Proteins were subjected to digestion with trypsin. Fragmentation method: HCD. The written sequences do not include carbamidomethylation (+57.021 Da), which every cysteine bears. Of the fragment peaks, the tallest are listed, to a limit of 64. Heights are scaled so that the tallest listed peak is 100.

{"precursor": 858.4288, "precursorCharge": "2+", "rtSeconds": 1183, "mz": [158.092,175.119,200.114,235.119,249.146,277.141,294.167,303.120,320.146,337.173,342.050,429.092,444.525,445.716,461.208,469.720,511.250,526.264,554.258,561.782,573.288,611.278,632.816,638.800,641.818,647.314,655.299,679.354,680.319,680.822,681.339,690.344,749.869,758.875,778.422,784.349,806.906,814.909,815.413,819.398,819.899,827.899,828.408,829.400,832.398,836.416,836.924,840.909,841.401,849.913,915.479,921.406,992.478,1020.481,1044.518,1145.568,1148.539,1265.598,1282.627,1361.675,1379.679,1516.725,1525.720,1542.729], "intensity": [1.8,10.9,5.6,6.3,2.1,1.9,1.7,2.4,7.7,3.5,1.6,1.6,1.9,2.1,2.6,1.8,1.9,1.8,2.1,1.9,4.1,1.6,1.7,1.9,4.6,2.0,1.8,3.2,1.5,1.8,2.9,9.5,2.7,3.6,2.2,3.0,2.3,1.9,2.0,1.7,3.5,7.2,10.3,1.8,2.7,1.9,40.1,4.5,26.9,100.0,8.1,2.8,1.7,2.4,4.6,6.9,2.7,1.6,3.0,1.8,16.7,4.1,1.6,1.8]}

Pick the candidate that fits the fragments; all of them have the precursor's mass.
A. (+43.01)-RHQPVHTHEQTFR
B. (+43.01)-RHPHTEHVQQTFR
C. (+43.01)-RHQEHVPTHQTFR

Result: B, (+43.01)-RHPHTEHVQQTFR. Number of matched b and y ions: 8 for A, 16 for B and 8 for C.

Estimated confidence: 99%
Annotation: y1 +R 175.119; y5 679.354; y6 +V 778.422; y7 +H 915.479; y8 +E 1044.518; y9 +T 1145.568; y9 2+ 573.288; y10 +H 1282.627; y10 2+ 641.818; y11 +P 1379.679; y11 2+ 690.344; y12 2+ +H 758.875; b1 +(+43.01)-R 200.114; b2 +H 337.173; b7 2+ 469.720; b10 2+ +VQQ 647.314; y1-NH3 158.092; y10-NH3 1265.598; y10-H2O 2+ 632.816; y11-H2O 1361.675; y11-H2O 2+ 681.339; y12-H2O 2+ 749.869; b2-NH3 320.146; b4-NH3 554.258; b5-NH3 655.299; b6-NH3 784.349; b7-NH3 921.406; b7-NH3 2+ 461.208; b8-NH3 1020.481; b9-NH3 1148.539; b10-NH3 2+ 638.800; p-NH3 2+ 849.913; internal-HP 235.119